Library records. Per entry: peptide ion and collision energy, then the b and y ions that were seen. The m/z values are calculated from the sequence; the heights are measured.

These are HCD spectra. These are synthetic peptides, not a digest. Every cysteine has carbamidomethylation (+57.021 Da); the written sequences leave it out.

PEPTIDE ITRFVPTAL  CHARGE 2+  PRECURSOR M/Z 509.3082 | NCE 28
  132.102,52 y(1)
  203.139,51 y(2)
  215.139,1 b(2)
  304.187,3 y(3)
  309.192,4 b(5)²⁺
  357.719,14 b(6)²⁺
  371.240,5 b(3)
  401.239,46 y(4)
  402.242,6 y(7)²⁺
  408.242,11 b(7)²⁺
  443.761,18 b(8)²⁺
  500.308,10 y(5)
  518.309,7 b(4)
  617.377,100 b(5)
  714.430,1 b(6)
  803.477,3 y(7)
  815.477,64 b(7)
  886.515,60 b(8)
  904.525,5 y(8)

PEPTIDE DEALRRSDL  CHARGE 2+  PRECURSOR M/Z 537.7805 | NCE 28
  132.102,2 y(1)
  245.077,11 b(2)
  247.129,2 y(2)
  316.114,6 b(3)
  371.204,4 b(6)²⁺
  414.720,9 b(7)²⁺
  415.746,29 y(7)²⁺
  472.233,92 b(8)²⁺
  480.267,100 y(8)²⁺
  490.262,3 y(4)
  585.299,2 b(5)

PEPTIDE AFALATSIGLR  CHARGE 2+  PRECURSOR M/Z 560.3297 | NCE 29
  175.119,6 y(1)
  219.113,63 b(2)
  288.203,3 y(2)
  290.150,86 b(3)
  345.224,13 y(3)
  403.234,17 b(4)
  415.758,2 y(8)²⁺
  451.277,3 y(9)²⁺
  458.309,9 y(4)
  474.271,8 b(5)
  524.811,2 y(10)²⁺
  545.341,23 y(5)
  575.319,2 b(6)
  646.388,67 y(6)
  717.425,100 y(7)
  830.509,43 y(8)
  901.547,54 y(9)

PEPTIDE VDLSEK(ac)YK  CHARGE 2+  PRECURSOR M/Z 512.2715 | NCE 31
  147.113,6 y(1)
  215.103,54 b(2)
  310.176,15 y(2)
  328.187,3 b(3)
  405.224,6 y(6)²⁺
  480.282,23 y(3)
  609.324,28 y(4)
  696.356,100 y(5)
  809.440,92 y(6)
  924.467,91 y(7)

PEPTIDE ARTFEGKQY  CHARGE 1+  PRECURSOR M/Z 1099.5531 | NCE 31
  228.146,15 b(2)
  310.140,13 y(2)
  329.193,15 b(3)
  438.235,12 y(3)
  476.262,8 b(4)
  495.256,20 y(4)
  605.304,100 b(5)
  624.299,9 y(5)
  662.326,12 b(6)
  771.367,9 y(6)
  790.421,49 b(7)
  872.415,12 y(7)
  918.479,40 b(8)

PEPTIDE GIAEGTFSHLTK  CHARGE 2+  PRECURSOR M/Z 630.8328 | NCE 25
  147.113,8 y(1)
  171.113,35 b(2)
  242.150,28 b(3)
  248.160,13 y(2)
  361.245,6 y(3)
  371.193,13 b(4)
  428.214,3 b(5)
  445.740,7 y(8)²⁺
  498.303,7 y(4)
  510.261,19 y(9)²⁺
  529.262,3 b(6)
  545.780,100 y(10)²⁺
  585.336,13 y(5)
  602.322,4 y(11)²⁺
  676.330,2 b(7)
  732.404,17 y(6)
  833.452,14 y(7)
  890.473,62 y(8)
  900.421,3 b(9)
  1013.505,9 b(10)
  1019.516,29 y(9)
  1090.553,43 y(10)
  1114.553,6 b(11)

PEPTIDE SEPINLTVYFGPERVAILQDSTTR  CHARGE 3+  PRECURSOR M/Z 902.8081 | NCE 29
  175.119,30 y(1)
  217.082,30 b(2)
  314.135,17 b(3)
  464.246,39 y(4)
  541.262,9 b(5)
  630.357,13 y(11)²⁺
  743.405,9 y(13)²⁺
  771.915,39 y(14)²⁺
  820.416,9 y(7)
  845.450,43 y(15)²⁺
  926.981,52 y(16)²⁺
  976.515,48 y(17)²⁺
  1027.039,100 y(18)²⁺
  1083.581,22 y(19)²⁺
  1140.603,100 y(20)²⁺
  1197.145,17 y(21)²⁺
  1245.671,30 y(22)²⁺

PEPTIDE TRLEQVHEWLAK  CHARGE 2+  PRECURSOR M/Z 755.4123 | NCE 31
  147.113,11 y(1)
  218.150,25 y(2)
  258.156,3 b(2)
  331.234,16 y(3)
  432.738,23 b(7)²⁺
  497.259,100 b(8)²⁺
  500.283,10 b(4)
  517.313,20 y(4)
  590.299,86 b(9)²⁺
  628.341,4 b(5)
  646.356,13 y(5)
  646.841,74 b(10)²⁺
  682.359,41 b(11)²⁺
  727.410,21 b(6)
  783.415,7 y(6)
  864.469,19 b(7)
  993.511,39 b(8)
  1010.542,3 y(8)
  1179.591,11 b(9)
  1252.668,2 y(10)
  1292.675,10 b(10)
  1363.712,3 b(11)